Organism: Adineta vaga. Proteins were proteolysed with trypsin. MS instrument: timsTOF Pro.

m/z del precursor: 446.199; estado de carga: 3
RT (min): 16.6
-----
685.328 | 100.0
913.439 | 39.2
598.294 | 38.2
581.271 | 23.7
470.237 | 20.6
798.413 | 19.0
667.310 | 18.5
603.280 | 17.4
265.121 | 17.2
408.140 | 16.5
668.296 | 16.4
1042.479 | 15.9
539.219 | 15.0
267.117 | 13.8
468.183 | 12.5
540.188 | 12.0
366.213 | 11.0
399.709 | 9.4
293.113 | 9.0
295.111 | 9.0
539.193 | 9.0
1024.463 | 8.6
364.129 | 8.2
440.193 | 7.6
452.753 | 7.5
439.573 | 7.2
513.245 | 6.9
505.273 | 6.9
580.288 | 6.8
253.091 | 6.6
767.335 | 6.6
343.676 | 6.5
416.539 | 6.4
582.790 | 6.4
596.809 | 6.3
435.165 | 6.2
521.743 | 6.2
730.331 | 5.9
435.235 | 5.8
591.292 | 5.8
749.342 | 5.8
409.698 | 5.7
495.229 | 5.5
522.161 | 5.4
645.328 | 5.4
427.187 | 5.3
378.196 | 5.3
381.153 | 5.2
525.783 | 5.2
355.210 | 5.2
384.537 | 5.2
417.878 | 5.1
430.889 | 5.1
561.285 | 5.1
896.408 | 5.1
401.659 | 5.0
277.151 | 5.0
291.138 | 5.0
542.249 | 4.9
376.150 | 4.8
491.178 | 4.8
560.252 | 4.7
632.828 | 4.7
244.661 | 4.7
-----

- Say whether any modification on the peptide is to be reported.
  No.

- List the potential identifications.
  {"MYEDISQDHAK": "99%"}

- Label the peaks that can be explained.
  685.33 y6 | 913.44 y8 | 598.29 y5 | 581.27 y5-NH3 | 470.24 y4 | 798.41 y7 | 667.31 y6-H2O | 603.28 y10++ | 265.12 internal YE-CO | 408.14 internal YED | 668.30 y6-NH3 | 1042.48 y9 | 267.12 a2 | 468.18 internal SQDH | 399.71 y7++ | 293.11 internal YE | 295.11 b2 | 1024.46 y9-H2O | 440.19 parent-H2O+++ | 580.29 y5-H2O | 521.74 y9++ | 381.15 internal QDH | 355.21 y3 | 896.41 y8-NH3 | 291.14 y5-NH3++

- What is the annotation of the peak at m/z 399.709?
  At m/z 399.709: y7++, corresponding to the last 7 residues (ISQDHAK), charge 2+.

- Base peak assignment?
  m/z 685.328 is y6: the last 6 residues (SQDHAK), charge 1+.